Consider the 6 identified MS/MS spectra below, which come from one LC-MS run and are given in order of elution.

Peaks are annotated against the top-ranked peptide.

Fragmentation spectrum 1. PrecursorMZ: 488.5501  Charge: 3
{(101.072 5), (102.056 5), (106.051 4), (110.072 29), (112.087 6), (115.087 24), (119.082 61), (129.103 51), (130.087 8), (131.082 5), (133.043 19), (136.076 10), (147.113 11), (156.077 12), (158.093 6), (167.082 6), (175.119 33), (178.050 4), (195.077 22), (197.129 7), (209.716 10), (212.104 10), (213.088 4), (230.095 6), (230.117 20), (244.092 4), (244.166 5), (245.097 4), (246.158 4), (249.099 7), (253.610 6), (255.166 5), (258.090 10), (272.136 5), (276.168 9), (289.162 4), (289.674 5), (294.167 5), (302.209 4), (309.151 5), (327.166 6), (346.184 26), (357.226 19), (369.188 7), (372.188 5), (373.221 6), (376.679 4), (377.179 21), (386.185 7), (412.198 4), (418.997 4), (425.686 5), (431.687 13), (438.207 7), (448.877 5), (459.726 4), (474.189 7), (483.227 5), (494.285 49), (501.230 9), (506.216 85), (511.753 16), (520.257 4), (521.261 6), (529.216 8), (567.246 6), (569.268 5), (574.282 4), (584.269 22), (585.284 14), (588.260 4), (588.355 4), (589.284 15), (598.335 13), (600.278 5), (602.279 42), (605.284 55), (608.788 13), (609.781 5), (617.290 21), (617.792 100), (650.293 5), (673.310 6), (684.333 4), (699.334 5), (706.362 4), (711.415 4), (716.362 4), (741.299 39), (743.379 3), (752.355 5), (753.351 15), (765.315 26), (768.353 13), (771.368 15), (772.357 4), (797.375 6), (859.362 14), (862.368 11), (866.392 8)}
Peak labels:
175.119: y1
289.162: y2
346.184: y3
506.216: y4
253.610: y4^2+
605.284: y5
765.315: y6
862.368: y7
431.687: y7^2+
372.188: b3
501.230: b4
602.279: b5
699.334: b6
859.362: b7
158.093: y1-17
272.136: y2-17
245.097: y4-17^2+
588.260: y5-17
584.269: b5-18
574.282: a5
102.056: immonium E
112.087: immonium R-17
133.043: immonium C(cam)
Peptide call: KNEETPC(cam)VC(cam)GNR
Est. probability: 0.99
Competing matches: none found
Share of listed intensity explained: 31%
Cleavages seen: 9 of 11
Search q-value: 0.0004

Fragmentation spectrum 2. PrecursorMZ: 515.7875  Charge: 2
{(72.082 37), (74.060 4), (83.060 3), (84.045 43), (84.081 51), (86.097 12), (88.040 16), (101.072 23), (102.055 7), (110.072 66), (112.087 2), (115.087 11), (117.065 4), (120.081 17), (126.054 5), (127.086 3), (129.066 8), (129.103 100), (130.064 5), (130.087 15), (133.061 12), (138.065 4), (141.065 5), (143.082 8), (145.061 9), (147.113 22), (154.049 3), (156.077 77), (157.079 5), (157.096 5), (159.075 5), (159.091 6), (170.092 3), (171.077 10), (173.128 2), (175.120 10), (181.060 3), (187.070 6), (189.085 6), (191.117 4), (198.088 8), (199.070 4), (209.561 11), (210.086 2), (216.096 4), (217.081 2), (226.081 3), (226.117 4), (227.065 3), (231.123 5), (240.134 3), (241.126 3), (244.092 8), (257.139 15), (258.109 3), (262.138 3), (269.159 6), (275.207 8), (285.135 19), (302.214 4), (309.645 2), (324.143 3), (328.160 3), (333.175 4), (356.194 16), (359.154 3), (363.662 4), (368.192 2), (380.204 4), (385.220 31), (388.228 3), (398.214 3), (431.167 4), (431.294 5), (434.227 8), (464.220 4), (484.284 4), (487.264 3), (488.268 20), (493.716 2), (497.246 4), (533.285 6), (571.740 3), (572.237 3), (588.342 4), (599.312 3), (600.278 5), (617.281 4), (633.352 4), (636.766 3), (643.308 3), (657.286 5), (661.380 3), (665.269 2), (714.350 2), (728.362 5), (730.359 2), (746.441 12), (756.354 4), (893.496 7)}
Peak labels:
147.113: y1
275.207: y2
431.294: y4
633.352: y6
746.441: y7
893.496: y8
285.135: b2
398.214: b3
600.278: b5
657.286: b6
756.354: b7
129.103: y1-18
130.087: y1-17
380.204: b3-18
434.227: b8-17^2+
257.139: a2
728.362: a7
359.154: internal-SDGV
72.082: immonium V
84.081: immonium K-17
86.097: immonium L/I
88.040: immonium D
110.072: immonium H
120.081: immonium F
Peptide call: HFISDGVKK
Est. probability: 0.99
Competing matches: none found
Share of listed intensity explained: 46%
Cleavages seen: 7 of 8
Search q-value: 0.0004

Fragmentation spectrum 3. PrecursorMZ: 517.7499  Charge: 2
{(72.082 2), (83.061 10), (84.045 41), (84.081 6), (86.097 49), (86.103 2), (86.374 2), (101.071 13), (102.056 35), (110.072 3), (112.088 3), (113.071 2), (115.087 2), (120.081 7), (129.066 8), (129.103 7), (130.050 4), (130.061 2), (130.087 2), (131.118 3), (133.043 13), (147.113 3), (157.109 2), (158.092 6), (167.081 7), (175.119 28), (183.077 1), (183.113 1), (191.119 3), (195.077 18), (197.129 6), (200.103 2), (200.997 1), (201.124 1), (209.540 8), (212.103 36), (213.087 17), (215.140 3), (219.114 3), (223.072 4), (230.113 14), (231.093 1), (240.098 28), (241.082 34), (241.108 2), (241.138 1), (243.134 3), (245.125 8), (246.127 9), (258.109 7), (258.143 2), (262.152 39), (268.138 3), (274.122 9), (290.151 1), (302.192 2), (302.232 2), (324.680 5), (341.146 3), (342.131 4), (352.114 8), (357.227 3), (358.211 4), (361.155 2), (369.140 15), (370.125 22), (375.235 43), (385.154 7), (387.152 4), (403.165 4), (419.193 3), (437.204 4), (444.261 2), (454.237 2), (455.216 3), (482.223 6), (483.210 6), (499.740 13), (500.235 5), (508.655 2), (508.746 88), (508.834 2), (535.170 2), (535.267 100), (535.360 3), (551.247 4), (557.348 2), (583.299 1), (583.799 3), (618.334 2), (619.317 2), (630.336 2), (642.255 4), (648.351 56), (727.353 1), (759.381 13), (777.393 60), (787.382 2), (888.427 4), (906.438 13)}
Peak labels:
175.119: y1
262.152: y2
375.235: y3
535.267: y4
268.138: y4^2+
648.351: y5
324.680: y5^2+
777.393: y6
906.438: y7
258.109: b2
387.152: b3
500.235: b4
157.109: y1-18
158.092: y1-17
245.125: y2-17
357.227: y3-18
358.211: y3-17
630.336: y5-18
759.381: y6-18
888.427: y7-18
240.098: b2-18
241.082: b2-17
369.140: b3-18
370.125: b3-17
482.223: b4-18
483.210: b4-17
642.255: b5-18
101.071: a1
230.113: a2
508.746: prec-18^2+
183.113: internal-LS-18
201.124: internal-LS
215.140: internal-EL-28
243.134: internal-EL
246.127: internal-LC(cam)-28
274.122: internal-LC(cam)
361.155: internal-C(cam)LS
385.154: internal-ELC(cam)-18
403.165: internal-ELC(cam)
84.045: immonium E-18
86.097: immonium L/I
102.056: immonium E
112.088: immonium R-17
133.043: immonium C(cam)
Peptide call: QEELC(cam)LSR
Est. probability: 0.99
Competing matches: none found
Share of listed intensity explained: 76%
Cleavages seen: 7 of 7
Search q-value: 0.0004

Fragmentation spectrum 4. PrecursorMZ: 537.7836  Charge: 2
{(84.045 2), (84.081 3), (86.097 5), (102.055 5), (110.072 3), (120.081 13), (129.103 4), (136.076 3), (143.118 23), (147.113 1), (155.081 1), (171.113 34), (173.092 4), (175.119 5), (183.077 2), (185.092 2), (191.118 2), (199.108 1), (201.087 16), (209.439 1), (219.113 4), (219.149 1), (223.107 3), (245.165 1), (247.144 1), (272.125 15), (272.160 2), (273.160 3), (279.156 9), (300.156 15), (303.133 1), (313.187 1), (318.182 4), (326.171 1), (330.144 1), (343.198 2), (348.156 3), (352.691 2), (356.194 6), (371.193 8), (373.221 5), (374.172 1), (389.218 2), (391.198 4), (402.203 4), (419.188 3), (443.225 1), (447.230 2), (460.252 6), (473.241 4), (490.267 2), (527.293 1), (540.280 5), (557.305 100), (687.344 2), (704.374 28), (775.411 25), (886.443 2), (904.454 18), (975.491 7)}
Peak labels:
175.119: y1
373.221: y3
460.252: y4
557.305: y5
279.156: y5^2+
704.374: y6
352.691: y6^2+
775.411: y7
904.454: y8
975.491: y9
171.113: b2
300.156: b3
371.193: b4
356.194: y3-17
443.225: y4-17
540.280: y5-17
687.344: y6-17
886.443: y8-18
143.118: a2
272.160: a3
343.198: a4
173.092: internal-AE-28
183.077: internal-AE-18
185.092: internal-PS
191.118: internal-AF-28
199.108: internal-PT
201.087: internal-AE
219.113: internal-AF
272.125: internal-AEA
330.144: internal-EAF-18
348.156: internal-EAF
84.045: immonium E-18
102.055: immonium E
120.081: immonium F
Peptide call: VAEAFPSPTR
Est. probability: 0.99
Competing matches: none found
Share of listed intensity explained: 86%
Cleavages seen: 8 of 9
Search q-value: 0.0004

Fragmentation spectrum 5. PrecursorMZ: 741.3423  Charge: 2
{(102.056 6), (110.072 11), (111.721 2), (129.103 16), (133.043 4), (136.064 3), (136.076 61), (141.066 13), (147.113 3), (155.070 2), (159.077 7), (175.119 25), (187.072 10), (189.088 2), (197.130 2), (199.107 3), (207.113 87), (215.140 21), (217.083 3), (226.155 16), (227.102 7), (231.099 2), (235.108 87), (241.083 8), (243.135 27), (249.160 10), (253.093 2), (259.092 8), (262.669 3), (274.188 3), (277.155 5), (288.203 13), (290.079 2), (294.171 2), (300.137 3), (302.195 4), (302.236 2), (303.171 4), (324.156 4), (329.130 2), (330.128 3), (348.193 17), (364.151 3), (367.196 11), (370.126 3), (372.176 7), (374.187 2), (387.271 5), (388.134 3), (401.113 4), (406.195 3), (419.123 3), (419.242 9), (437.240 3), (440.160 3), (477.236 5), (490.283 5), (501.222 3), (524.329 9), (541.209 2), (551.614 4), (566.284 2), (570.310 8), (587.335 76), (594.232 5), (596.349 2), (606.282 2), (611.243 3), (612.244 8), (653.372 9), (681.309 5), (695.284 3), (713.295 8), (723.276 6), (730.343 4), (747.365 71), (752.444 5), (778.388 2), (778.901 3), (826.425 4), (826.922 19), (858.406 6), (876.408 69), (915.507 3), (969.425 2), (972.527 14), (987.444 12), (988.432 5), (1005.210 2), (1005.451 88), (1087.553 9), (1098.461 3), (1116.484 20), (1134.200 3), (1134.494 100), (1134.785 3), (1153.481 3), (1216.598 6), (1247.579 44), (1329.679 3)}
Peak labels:
175.119: y1
288.203: y2
419.242: y3
490.283: y4
587.335: y5
747.365: y6
374.187: y6^2+
876.408: y7
1005.451: y8
1134.494: y9
1247.579: y10
235.108: b2
348.193: b3
477.236: b4
606.282: b5
570.310: y5-17
730.343: y6-17
858.406: y7-18
987.444: y8-18
988.432: y8-17
1116.484: y9-18
207.113: a2
215.140: internal-LE-28
231.099: internal-EE-28
241.083: internal-EE-18
243.135: internal-LE
249.160: internal-YL-28
259.092: internal-EE
277.155: internal-YL
290.079: internal-EC(cam)
300.137: internal-PAM
329.130: internal-C(cam)PA
370.126: internal-EEE-18
372.176: internal-LEE
388.134: internal-EEE
401.113: internal-EEC(cam)-18
419.123: internal-EEC(cam)
501.222: internal-LEEE
102.056: immonium E
133.043: immonium C(cam)
136.076: immonium Y
Peptide call: AYLEEEC(cam)PAMLR
Est. probability: 0.99
Competing matches: none found
Share of listed intensity explained: 75%
Cleavages seen: 10 of 11
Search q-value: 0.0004

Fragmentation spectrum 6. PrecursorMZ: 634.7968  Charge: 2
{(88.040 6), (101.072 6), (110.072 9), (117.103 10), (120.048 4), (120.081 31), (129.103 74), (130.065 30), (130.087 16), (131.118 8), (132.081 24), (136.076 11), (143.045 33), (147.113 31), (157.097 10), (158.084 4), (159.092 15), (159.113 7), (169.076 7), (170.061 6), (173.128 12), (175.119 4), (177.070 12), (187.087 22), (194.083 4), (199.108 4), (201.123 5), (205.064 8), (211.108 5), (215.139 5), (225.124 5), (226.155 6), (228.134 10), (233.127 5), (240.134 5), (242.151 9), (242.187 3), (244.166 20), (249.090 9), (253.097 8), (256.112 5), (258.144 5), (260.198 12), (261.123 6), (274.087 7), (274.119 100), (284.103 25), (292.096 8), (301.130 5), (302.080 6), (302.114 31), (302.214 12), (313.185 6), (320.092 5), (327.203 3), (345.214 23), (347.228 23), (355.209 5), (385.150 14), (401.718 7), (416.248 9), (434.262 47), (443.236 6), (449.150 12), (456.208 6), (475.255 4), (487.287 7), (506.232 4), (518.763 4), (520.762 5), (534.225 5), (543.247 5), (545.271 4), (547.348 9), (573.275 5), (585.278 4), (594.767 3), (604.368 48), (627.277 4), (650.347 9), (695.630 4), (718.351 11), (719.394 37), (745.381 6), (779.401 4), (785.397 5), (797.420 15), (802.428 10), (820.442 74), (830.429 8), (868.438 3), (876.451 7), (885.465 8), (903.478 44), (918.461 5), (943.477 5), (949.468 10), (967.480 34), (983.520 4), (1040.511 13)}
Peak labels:
147.113: y1
260.198: y2
347.228: y3
434.262: y4
547.348: y5
604.368: y6
719.394: y7
820.442: y8
967.480: y9
302.114: b2
449.150: b3
129.103: y1-18
130.087: y1-17
242.187: y2-18
416.248: y4-18
802.428: y8-18
401.718: y8-18^2+
903.478: y9-64
949.468: y9-18
284.103: b2-18
385.150: b3-64
88.040: a1
274.119: a2
173.128: internal-IS-28
201.123: internal-IS
240.134: internal-GIS-18
249.090: internal-M(ox)T
258.144: internal-GIS
159.092: immonium W
Peptide call: DWM(ox)TDGISSLK
Est. probability: 0.99
Competing matches: none found
Share of listed intensity explained: 55%
Cleavages seen: 9 of 10
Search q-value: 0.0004
From protein: Apolipoprotein C-III (APOC3, A0A452S109)
Probably mixed in: LQALKEDGGASLAEYHAK (3+), giving b2 242.151, b3 313.185, y3 355.209, y6 718.351, b10 983.520

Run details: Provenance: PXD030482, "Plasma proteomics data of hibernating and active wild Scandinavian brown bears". The sample was obtained from Ursus arctos arctos. EDTA plasma denatured with deoxycholate, reduced, alkylated, 50K MWCO filtration, permeate trypsin digested, StageTip desalted; nanoLC (C18, 60 min gradient) Q Exactive HF, data-dependent top-20 HCD, positive mode. Sample conditions: material: blood plasma (EDTA); extract: 50K MWCO filter permeate. The protein sample was treated with trypsin for digestion. Measured on Q Exactive HF (HCD).